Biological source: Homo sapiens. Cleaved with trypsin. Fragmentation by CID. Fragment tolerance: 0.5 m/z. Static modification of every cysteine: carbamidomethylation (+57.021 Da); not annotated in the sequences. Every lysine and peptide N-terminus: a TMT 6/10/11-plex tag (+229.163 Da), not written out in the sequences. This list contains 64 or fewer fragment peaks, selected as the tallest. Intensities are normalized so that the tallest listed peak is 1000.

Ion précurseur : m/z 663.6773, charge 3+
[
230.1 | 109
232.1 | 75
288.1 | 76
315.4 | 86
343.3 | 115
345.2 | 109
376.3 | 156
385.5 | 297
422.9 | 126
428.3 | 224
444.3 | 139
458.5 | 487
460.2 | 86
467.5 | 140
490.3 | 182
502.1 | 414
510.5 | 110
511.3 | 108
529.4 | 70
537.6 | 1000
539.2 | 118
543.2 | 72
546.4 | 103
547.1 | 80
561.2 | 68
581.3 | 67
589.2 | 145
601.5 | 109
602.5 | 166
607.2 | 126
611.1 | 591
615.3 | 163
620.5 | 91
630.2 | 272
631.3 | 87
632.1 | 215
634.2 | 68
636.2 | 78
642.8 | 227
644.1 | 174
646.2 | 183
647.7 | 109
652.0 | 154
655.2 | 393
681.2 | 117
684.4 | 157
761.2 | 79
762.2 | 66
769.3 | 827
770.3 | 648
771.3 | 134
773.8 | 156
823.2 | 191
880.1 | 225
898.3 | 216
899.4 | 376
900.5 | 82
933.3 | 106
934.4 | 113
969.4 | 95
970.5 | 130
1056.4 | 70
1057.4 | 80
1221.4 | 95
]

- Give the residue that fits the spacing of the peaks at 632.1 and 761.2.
  Spacing 129.1 -> glutamate (E), residue mass 129.0.

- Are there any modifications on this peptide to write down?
  None to report.

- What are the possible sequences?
  AMEAETASAEPEVVLGR [99%]

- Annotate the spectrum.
  769.3  y7
611.1  b10++
655.2  y6-NH3
899.4  b16-H2O++ or b16-NH3++
898.3  y8
632.1  b4
823.2  b14++
444.3  y4
510.5  b8++
345.2  y3
933.3  b7
546.4  b9++
969.4  y9
761.2  b5
232.1  y2
1056.4  y10
561.2  b3

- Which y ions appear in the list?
  y2, y3, y4, y7, y8, y9 and y10.

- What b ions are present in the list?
  b3, b4, b5, b7, b8, b9, b10 and b14.

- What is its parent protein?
  Leucine-rich repeat and fibronectin type III domain-containing protein 1 (LRFN1, Q9P244), residues 625 to 641.